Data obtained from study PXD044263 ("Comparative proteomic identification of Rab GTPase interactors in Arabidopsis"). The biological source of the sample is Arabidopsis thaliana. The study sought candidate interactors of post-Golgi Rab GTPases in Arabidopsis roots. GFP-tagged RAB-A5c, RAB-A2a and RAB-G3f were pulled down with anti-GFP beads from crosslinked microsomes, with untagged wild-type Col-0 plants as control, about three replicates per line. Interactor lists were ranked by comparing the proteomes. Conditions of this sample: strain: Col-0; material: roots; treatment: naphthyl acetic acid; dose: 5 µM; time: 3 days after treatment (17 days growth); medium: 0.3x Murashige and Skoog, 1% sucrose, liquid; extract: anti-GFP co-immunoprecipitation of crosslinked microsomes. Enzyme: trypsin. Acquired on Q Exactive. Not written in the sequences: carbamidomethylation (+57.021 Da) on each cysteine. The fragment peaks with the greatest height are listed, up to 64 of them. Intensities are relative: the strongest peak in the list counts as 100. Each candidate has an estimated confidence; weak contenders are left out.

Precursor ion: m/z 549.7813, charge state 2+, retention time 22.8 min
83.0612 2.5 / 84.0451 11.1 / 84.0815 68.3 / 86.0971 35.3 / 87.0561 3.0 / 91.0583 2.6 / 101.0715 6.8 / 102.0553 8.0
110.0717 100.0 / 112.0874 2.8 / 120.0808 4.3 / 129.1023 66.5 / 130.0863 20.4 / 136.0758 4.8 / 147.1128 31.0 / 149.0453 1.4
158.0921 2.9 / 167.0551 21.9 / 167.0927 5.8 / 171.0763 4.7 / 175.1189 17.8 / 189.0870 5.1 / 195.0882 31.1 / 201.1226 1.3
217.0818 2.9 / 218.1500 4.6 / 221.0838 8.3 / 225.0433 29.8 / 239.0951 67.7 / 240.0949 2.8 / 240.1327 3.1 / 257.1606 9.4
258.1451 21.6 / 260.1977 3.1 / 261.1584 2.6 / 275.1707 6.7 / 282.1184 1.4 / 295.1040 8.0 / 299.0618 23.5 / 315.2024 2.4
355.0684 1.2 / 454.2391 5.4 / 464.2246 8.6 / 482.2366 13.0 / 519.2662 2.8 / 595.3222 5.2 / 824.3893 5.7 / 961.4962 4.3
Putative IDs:
* HGSSILNDQK	99%
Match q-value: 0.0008; Observed mass: 1097.548 Da; Order taken from the database: S4-I5, N7-D8
Peak identities: [(84.0451, "imm. Q-NH3"), (84.0815, "imm. K-NH3"), (86.0971, "imm. L/I"), (87.0561, "imm. N"), (101.0715, "imm. Q"), (110.0717, "imm. H"), (129.1023, "y1-H2O"), (130.0863, "y1-NH3"), (147.1128, "y1"), (167.0927, "a2"), (195.0882, "b2"), (201.1226, "internal-SI"), (257.1606, "y2-H2O"), (258.1451, "y2-NH3"), (275.1707, "y2"), (282.1184, "b3"), (454.2391, "a5"), (464.2246, "b5-H2O"), (482.2366, "b5"), (595.3222, "b6"), (824.3893, "b8"), (961.4962, "y9")]